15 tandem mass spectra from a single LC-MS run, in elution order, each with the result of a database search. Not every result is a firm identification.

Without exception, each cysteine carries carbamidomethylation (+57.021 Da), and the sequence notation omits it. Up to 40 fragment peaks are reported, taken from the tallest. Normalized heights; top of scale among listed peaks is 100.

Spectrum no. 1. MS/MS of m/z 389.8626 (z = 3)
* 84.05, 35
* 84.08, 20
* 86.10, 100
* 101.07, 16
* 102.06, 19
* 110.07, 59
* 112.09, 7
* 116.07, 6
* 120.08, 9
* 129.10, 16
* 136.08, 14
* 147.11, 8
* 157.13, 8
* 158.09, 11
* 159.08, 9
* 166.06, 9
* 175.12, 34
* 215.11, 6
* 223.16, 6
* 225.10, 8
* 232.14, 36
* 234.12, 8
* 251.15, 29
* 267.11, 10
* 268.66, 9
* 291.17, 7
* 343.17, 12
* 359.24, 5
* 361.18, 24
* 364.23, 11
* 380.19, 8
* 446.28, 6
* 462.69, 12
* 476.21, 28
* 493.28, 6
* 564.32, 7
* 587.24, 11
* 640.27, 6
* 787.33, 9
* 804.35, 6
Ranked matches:
- LLHEAQDEGR | fairly high
Calculated mass: 1166.5680 Da
Explained peaks: E-H2O immonium at 84.05, L/I immonium at 86.10, Q immonium at 101.07, E immonium at 102.06, H immonium at 110.07, R-NH3 immonium at 112.09, y1-NH3 at 158.09, y1 at 175.12, y2-NH3 at 215.11, int LH-CO at 223.16, y2 at 232.14, int LH at 251.15, int HE at 267.11, y3-H2O at 343.17, y3 at 361.18, b3 at 364.23, int LHE at 380.19, y8-NH3++ at 462.69, y4 at 476.21, b4 at 493.28, b5 at 564.32, y5-NH3 at 587.24, y7-NH3 at 787.33, y7 at 804.35

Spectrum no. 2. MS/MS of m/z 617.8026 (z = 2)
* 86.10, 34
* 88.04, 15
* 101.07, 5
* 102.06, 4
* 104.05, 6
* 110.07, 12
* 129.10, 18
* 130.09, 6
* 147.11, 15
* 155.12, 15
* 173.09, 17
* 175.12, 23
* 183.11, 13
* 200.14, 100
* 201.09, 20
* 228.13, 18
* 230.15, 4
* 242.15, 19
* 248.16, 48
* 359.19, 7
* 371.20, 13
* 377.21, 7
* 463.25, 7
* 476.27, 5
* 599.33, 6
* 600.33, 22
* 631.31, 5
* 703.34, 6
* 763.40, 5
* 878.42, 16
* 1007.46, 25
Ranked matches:
- NIEDNSVNTTK | fairly high
Calculated mass: 1233.5837 Da
Explained peaks: L/I immonium at 86.10, D immonium at 88.04, E immonium at 102.06, y1-H2O at 129.10, y1-NH3 at 130.09, y1 at 147.11, a2 at 200.14, b2 at 228.13, y2-H2O at 230.15, y2 at 248.16, y4 at 463.25, y7 at 763.40, y8 at 878.42, y9 at 1007.46

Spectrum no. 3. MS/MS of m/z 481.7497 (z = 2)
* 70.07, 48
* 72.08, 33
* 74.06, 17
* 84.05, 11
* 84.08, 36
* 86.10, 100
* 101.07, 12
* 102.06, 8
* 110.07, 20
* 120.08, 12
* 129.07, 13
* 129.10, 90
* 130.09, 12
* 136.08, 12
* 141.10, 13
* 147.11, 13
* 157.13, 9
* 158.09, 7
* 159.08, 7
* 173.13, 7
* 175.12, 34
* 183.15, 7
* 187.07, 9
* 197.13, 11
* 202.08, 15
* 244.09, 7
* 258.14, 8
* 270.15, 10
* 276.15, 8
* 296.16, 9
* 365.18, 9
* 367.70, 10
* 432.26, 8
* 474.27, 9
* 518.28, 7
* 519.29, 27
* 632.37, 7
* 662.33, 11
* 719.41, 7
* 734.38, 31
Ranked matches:
- AGDSISGISR | high
Calculated mass: 961.4829 Da
Explained peaks: L/I immonium at 86.10, a2 at 101.07, b2 at 129.07, y1-NH3 at 158.09, y1 at 175.12, b3 at 244.09, int ISG at 258.14, y4 at 432.26, y5 at 519.29, y6 at 632.37, y7 at 719.41

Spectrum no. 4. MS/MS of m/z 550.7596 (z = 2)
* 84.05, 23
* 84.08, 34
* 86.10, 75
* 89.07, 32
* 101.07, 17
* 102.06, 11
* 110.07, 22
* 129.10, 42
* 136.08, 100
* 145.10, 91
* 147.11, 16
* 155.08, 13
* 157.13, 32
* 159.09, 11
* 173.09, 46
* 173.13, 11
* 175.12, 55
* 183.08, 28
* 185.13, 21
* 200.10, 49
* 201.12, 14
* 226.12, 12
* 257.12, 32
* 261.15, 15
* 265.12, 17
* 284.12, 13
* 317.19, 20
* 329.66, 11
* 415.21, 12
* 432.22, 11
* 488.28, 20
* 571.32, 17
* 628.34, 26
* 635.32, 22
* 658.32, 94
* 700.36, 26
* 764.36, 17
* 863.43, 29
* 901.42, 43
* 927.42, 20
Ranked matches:
- AQGWPEDAAR | high
Calculated mass: 1099.5047 Da
Explained peaks: E-H2O immonium at 84.05, Q immonium at 101.07, E immonium at 102.06, W immonium at 159.09, y1 at 175.12, b2-NH3 at 183.08, b2 at 200.10, b3 at 257.12, y3 at 317.19, y6++ at 329.66, y4 at 432.22, y6 at 658.32, y8 at 901.42

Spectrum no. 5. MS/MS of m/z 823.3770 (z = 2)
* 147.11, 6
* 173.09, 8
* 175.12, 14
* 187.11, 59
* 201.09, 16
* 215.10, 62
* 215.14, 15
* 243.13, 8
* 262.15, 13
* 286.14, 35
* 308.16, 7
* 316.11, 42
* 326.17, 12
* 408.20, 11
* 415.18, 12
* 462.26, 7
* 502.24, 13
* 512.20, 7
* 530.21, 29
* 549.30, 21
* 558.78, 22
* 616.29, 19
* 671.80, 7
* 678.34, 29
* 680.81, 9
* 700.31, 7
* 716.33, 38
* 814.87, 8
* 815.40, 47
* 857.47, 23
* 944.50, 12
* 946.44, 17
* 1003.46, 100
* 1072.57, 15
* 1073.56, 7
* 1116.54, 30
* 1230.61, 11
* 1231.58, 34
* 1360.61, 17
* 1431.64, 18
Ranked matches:
- DVAEDIGMHESTVSR | high
Calculated mass: 1644.7413 Da
Explained peaks: int AE-CO at 173.09, y1 at 175.12, a2 at 187.11, int AE at 201.09, b2 at 215.10, y2 at 262.15, b3 at 286.14, int AED at 316.11, y7++ at 408.20, b4 at 415.18, y4 at 462.26, y9++ at 502.24, b5-H2O at 512.20, b5 at 530.21, y5 at 549.30, y10++ at 558.78, y11++ at 616.29, y12-H2O++ at 671.80, y6 at 678.34, y12++ at 680.81, b7 at 700.31, y13++ at 716.33, precursor-NH3++ at 814.87, y7 at 815.40, y8 at 946.44, y9 at 1003.46, y10 at 1116.54, y11 at 1231.58, y12 at 1360.61, y13 at 1431.64

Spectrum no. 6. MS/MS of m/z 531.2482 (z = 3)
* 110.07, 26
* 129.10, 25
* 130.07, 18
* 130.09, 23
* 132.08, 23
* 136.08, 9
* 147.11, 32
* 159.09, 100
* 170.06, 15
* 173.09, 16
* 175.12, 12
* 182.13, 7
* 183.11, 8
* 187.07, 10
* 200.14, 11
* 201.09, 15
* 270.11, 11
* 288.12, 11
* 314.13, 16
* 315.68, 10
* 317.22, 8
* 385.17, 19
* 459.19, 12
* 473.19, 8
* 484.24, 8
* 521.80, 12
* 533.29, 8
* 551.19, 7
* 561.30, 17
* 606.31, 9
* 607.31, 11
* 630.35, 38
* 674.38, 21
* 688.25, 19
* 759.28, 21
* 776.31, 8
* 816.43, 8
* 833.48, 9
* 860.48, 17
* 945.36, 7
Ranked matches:
- WDEHHAWPTDAVK | fairly high
Calculated mass: 1590.7215 Da
Explained peaks: H immonium at 110.07, y1-H2O at 129.10, y1-NH3 at 130.09, y1 at 147.11, W immonium at 159.09, int PTD at 314.13, y6++ at 315.68, y3 at 317.22, int PTDA at 385.17, int PTDAV at 484.24, y5 at 533.29, y6 at 630.35, b6 at 776.31, y7 at 816.43
Likely also present: AESVLSVAER [z=2] - y1 at 175.12, b2 at 201.09, b3 at 288.12, y5 at 561.30, y6 at 674.38, y8 at 860.48

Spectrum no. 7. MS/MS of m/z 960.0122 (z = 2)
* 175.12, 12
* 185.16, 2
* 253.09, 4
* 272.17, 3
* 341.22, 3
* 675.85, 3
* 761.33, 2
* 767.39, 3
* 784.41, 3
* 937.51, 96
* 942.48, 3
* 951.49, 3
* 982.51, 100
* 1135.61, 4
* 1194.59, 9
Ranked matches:
- LVQVERPDPTPGPMQVR | fairly high
Calculated mass: 1918.0095 Da
Explained peaks: y1 at 175.12, a2 at 185.16, b3 at 341.22, y12++ at 675.85, y7 at 784.41, b8 at 937.51, precursor-NH3++ at 951.49, y9 at 982.51, b10 at 1135.61, y11 at 1194.59

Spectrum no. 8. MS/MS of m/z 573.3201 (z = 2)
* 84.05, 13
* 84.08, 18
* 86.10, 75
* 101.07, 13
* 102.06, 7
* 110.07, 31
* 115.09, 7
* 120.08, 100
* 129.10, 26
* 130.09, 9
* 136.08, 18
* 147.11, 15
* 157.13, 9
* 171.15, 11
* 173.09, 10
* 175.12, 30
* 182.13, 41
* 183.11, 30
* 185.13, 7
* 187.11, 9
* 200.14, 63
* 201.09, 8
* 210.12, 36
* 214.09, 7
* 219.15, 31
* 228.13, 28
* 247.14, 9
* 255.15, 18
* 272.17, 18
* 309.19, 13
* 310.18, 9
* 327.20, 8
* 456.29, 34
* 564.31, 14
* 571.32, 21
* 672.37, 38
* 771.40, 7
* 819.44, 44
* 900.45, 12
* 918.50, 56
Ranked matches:
- QVVFTDALPR | high
Calculated mass: 1144.6241 Da
Explained peaks: Q-NH3 immonium at 84.05, L/I immonium at 86.10, a1 at 101.07, F immonium at 120.08, int AL-CO at 157.13, y1 at 175.12, int AL at 185.13, a2 at 200.14, b2-H2O at 210.12, int VF-CO at 219.15, b2 at 228.13, int VF at 247.14, y2-NH3 at 255.15, y2 at 272.17, b3-H2O at 309.19, b3-NH3 at 310.18, b3 at 327.20, y4 at 456.29, precursor-H2O++ at 564.31, y5 at 571.32, y6 at 672.37, y7 at 819.44, y8 at 918.50

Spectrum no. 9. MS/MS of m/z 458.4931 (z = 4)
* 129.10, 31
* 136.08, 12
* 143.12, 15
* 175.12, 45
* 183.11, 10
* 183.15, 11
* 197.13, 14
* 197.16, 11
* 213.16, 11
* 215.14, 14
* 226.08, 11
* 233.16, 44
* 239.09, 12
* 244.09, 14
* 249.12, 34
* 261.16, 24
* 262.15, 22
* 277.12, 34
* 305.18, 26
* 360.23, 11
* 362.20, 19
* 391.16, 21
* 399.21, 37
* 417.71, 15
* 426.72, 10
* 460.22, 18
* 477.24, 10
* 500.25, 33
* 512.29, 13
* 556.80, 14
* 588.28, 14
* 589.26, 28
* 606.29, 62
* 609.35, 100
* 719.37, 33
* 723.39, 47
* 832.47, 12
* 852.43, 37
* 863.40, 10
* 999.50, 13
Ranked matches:
- KSFNELLFENPLHSR | high
Calculated mass: 1829.9424 Da
Explained peaks: y1 at 175.12, int NE-H2O at 226.08, int LF-CO at 233.16, int NE at 244.09, int FE-CO at 249.12, int LF at 261.16, y2 at 262.15, int FE at 277.12, y5++ at 305.18, y6++ at 362.20, int FNE at 391.16, y3 at 399.21, y7-H2O++ at 417.71, y7++ at 426.72, b4-NH3 at 460.22, b4 at 477.24, y8++ at 500.25, y4 at 512.29, y9++ at 556.80, b5-H2O at 588.28, b5-NH3 at 589.26, b5 at 606.29, y5 at 609.35, b6 at 719.37, y6 at 723.39, y7 at 852.43, y8 at 999.50

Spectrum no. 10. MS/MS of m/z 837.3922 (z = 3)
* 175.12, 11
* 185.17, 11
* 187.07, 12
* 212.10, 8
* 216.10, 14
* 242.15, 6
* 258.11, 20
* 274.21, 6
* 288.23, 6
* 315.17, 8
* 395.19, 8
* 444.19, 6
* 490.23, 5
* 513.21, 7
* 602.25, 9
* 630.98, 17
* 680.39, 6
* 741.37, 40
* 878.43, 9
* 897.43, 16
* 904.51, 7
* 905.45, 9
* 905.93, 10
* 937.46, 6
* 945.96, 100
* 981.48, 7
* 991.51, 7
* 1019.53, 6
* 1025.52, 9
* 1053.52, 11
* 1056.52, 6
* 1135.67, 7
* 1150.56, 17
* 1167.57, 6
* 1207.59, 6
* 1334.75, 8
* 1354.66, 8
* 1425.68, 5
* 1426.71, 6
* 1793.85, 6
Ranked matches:
- EGAFGSAPPAEAAFSELHPSGPMPR | fairly high
Calculated mass: 2509.1696 Da
Explained peaks: y1 at 175.12, b2 at 187.07, int GSA at 216.10, b3 at 258.11, int PPAE at 395.19, b5-H2O at 444.19, b7-H2O at 602.25, y7 at 741.37, y8 at 878.43, y17++ at 897.43, y18-NH3++ at 937.46, y18++ at 945.96, y19++ at 981.48, y9 at 991.51, y21++ at 1053.52, y11 at 1207.59, y12 at 1354.66, y13 at 1425.68, y17 at 1793.85

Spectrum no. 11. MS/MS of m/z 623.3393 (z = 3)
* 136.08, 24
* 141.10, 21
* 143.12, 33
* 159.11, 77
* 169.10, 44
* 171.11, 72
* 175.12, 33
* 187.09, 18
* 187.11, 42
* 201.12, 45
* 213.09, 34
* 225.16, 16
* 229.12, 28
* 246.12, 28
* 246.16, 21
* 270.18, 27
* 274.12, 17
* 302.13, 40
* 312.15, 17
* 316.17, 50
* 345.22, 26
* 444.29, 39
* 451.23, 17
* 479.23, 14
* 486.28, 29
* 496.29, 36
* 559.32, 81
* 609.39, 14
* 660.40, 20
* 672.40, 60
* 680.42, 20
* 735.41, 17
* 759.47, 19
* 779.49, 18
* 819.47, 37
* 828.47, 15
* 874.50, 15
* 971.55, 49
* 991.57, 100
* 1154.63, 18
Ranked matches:
- VAVEPAFYPDVALLHAR | medium
- VAVEPAFYPDVALIHAR | very low
Explained peaks, assuming the first: Y immonium at 136.08, a2 at 143.12, b2 at 171.11, y1 at 175.12, y2 at 246.16, b3 at 270.18, int PDV at 312.15, int PAF at 316.17, int PAFY at 479.23, y5 at 609.39, y6 at 680.42, y7 at 779.49, y9 at 991.57, y10 at 1154.63
Likely also present: SVDISESSNEFLDVVAR [z=3] - b2 at 187.11, b3 at 302.13, y3 at 345.22, y4 at 444.29, y5 at 559.32, y6 at 672.40, y7 at 819.47

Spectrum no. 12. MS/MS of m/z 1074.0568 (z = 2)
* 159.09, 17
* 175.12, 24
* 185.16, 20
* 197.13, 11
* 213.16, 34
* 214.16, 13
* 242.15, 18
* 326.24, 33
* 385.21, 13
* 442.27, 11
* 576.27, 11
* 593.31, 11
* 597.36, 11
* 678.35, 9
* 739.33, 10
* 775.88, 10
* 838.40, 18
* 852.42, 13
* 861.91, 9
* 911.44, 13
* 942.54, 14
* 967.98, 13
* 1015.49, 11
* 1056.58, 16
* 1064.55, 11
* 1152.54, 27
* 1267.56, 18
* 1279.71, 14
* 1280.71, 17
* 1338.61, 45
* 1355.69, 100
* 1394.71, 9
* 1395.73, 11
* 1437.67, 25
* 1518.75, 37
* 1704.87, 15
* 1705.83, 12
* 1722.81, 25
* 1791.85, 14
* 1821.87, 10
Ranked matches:
- VLLVGDLVADHYIYGQTDR | high
Calculated mass: 2146.1059 Da
Explained peaks: y1 at 175.12, a2 at 185.16, b2 at 213.16, b3 at 326.24, int LVGD at 385.21, y5 at 576.27, b6 at 597.36, y6 at 739.33, y13++ at 775.88, y7 at 852.42, y15++ at 861.91, y16++ at 911.44, y17++ at 967.98, y8 at 1015.49, y9 at 1152.54, y11 at 1338.61, y12 at 1437.67, y15 at 1722.81, y16 at 1821.87

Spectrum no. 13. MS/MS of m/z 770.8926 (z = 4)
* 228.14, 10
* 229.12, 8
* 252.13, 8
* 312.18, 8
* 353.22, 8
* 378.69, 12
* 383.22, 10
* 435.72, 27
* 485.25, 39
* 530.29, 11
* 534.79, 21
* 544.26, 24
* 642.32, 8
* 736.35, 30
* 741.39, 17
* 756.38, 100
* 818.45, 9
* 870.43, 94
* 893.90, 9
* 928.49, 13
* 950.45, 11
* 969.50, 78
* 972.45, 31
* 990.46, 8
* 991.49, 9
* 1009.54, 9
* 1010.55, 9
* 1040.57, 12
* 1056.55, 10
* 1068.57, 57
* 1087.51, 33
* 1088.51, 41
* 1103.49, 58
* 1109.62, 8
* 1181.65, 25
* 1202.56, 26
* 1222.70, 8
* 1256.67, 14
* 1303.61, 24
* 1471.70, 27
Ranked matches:
- ALRDEGVEVVLLNSNPATVMTDPEFAHR | high
Calculated mass: 3079.5397 Da
Explained peaks: int LN at 228.14, int VE at 229.12, y2 at 312.18, y6++ at 378.69, y3 at 383.22, b8++ at 435.72, b9++ at 485.25, y4 at 530.29, b10++ at 534.79, b6 at 642.32, y13++ at 736.35, b7 at 741.39, y6 at 756.38, b8 at 870.43, y17++ at 950.45, b9 at 969.50, y8 at 972.45, a10 at 1040.57, b10 at 1068.57, y9 at 1103.49, b11 at 1181.65, y10 at 1202.56, y11 at 1303.61, y13 at 1471.70

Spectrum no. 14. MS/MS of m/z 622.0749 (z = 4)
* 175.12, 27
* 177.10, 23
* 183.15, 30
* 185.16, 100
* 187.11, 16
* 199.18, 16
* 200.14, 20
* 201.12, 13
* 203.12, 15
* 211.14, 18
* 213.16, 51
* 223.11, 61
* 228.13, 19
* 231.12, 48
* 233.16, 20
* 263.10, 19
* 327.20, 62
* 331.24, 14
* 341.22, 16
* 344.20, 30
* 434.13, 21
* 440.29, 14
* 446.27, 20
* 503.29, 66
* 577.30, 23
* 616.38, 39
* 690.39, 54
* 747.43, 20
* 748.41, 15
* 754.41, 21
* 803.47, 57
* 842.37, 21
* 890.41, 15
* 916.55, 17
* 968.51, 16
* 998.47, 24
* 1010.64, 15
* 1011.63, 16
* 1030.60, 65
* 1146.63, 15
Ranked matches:
- ASAHLSSMGVGMPISQALMLGATVR | fairly high
Calculated mass: 2484.2651 Da
Explained peaks: y1 at 175.12, y4 at 446.27, y5 at 503.29, y6 at 616.38, y7 at 747.43, b9 at 842.37, b11 at 998.47, y11 at 1146.63
Likely also present: LVNLILMDAIK [z=2] - b2 at 213.16, b3 at 327.20, y3 at 331.24, b4 at 440.29, y5 at 577.30, y6 at 690.39, y7 at 803.47, y8 at 916.55, y9 at 1030.60

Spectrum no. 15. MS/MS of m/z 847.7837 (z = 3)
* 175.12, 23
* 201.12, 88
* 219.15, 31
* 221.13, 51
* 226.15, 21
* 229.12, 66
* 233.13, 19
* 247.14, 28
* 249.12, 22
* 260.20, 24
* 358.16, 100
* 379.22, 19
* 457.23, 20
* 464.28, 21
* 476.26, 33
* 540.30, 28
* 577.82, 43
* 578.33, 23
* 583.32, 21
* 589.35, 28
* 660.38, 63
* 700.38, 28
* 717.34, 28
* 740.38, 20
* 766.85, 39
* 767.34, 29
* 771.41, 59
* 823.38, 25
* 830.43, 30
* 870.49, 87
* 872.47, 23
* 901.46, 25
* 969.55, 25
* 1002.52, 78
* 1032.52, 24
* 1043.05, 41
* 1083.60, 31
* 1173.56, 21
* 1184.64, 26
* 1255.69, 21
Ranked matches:
- DIEVPKSWSMLATNVVASKYFR | fairly high
Calculated mass: 2540.3097 Da
Explained peaks: y1 at 175.12, a2 at 201.12, int PK at 226.15, b2 at 229.12, b3 at 358.16, b4 at 457.23, y5 at 700.38, int PKSWSM at 717.34, y6 at 771.41, y7 at 870.49, y8 at 969.55, y18++ at 1043.05, y9 at 1083.60, b10 at 1173.56, y10 at 1184.64, y11 at 1255.69

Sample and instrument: Material from Myxococcus xanthus DK 1622 was analysed. Recorded for this sample: strain: DK1622 derivative. Protease used: trypsin. MS instrument: Q Exactive.